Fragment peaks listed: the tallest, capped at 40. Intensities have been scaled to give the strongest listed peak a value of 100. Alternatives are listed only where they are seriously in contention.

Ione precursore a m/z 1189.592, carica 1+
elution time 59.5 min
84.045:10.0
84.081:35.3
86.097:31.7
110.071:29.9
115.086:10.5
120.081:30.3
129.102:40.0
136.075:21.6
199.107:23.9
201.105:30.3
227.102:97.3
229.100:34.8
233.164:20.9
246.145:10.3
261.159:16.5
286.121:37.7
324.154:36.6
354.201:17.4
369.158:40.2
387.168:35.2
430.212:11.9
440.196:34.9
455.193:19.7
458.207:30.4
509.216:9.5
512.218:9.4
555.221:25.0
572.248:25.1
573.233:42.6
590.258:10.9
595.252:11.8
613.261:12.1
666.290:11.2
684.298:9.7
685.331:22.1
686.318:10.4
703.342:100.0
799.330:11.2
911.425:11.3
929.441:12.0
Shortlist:
- FLPEPMGTANI: 0.90
PTMs: none
Molecular formula: C54H84N12O16S
Monoisotopic mass: 1188.5849 Da
Explained intensity: 46%
Bond coverage: 3 of 10
Protein: Basigin (BSG, P35613)
Protein's organism: Homo sapiens
Labelled peaks:
| m/z | ion |
|---|---|
| 246.145 | y2 |
| 703.342 | y7 |
| 929.441 | y9 |
| 261.159 | b2 |
| 685.331 | y7-H2O |
| 686.318 | y7-NH3 |
| 911.425 | y9-H2O |
| 233.164 | a2 |
| 286.121 | PMG internal |
| 324.154 | PEP internal |
| 387.168 | PMGT internal |
| 455.193 | PEPM internal |
| 458.207 | PMGTA internal |
| 512.218 | PEPMG internal |
| 572.248 | PMGTAN internal |
| 613.261 | PEPMGT internal |
| 84.045 | Imm-E-H2O |
| 86.097 | Imm-L/I |
| 120.081 | Imm-F |

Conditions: Sampled organism(s): Homo sapiens. Digestion enzyme: none used. Tandem mass spectra were obtained on Q Exactive.